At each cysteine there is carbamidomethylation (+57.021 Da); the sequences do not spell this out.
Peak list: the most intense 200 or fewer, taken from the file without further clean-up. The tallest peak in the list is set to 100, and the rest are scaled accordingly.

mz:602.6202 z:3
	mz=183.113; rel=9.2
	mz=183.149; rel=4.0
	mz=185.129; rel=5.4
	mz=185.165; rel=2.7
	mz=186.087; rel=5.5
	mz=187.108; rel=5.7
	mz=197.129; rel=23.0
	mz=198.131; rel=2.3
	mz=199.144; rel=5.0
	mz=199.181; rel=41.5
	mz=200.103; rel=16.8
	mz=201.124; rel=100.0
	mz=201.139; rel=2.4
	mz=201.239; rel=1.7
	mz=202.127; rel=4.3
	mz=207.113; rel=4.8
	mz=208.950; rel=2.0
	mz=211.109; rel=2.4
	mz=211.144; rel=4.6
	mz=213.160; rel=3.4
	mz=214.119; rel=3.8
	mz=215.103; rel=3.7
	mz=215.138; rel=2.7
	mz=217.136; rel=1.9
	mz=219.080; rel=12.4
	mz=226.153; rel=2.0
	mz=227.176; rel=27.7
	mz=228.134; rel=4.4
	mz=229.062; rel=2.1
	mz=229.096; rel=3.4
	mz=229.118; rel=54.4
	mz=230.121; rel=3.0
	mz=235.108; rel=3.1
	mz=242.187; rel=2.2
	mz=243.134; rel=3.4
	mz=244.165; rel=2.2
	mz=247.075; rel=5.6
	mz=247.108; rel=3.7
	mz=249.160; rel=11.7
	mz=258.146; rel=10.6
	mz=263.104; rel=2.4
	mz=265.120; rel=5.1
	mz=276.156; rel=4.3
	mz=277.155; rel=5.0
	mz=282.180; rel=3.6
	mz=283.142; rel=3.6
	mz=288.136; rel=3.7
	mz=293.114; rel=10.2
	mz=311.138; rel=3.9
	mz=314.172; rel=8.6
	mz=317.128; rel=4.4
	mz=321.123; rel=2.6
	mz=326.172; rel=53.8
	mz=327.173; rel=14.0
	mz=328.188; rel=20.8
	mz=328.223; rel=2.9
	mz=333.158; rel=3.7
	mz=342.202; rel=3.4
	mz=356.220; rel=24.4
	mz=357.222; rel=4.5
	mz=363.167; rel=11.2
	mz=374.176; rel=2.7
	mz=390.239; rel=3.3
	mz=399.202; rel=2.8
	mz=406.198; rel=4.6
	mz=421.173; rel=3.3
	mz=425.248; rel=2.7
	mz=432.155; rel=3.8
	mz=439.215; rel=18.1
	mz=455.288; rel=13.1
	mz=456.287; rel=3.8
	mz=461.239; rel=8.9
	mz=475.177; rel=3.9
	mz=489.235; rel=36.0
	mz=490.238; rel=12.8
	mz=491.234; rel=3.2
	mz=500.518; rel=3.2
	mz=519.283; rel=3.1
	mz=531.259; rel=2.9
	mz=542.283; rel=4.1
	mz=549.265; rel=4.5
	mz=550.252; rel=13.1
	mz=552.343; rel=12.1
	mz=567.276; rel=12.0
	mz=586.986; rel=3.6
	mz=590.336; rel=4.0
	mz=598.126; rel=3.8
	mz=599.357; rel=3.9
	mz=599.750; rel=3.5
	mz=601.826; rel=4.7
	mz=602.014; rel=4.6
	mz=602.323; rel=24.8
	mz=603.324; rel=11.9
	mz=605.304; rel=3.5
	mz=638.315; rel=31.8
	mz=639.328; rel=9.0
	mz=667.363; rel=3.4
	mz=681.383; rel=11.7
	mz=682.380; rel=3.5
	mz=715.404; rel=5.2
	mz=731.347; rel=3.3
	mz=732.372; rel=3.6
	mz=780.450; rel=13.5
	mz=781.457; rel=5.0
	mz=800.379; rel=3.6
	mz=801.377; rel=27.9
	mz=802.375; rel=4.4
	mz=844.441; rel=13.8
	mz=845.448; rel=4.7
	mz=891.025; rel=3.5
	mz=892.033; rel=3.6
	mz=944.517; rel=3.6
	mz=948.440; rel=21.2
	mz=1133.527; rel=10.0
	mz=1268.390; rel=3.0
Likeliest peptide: DLVVDMGQFYAQYEK, very strong
Chemical formula: C82H120N18O26S
Monoisotopic mass: 1804.8342 Da
Explained intensity: 37%
Cleavages seen: 10 of 14
Measured neutral mass: 1804.839 Da
Marked peaks: a2+ (201.12); b2+ (229.12); y5+ (638.32); y6+ (801.38); y7+ (948.44); b3+ (328.19); y3+ (439.22); y4-NH3+ (550.25); y4+ (567.28); internal YAQ (363.17); y2-H2O+ (258.15); y9+ (1133.53); internal VVD (314.17); y4-H2O+ (549.27); internal MGQ (317.13); y6+ iso1 (802.38); a2+ iso1 (202.13); y2+ (276.16); b5+ (542.28); internal DMGQ (432.16); internal GQF (333.16); internal QYE (421.17); b2+ iso1 (230.12); b2-H2O+ (211.11)

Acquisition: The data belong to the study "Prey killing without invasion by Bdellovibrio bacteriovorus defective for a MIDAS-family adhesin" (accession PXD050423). Experimental condition: organism: Escherichia coli prey with Bdellovibrio bacteriovorus predator; strain: B. bacteriovorus HD100 Δbd0875 on E. coli S17-1; material: empty bdelloplasts enriched by Percoll gradient; genotype: predator deletion of bd0875 (MIDAS adhesin). enzyme=trypsin. The peptide ions were fragmented by HCD; the mass spectrometer was Q Exactive.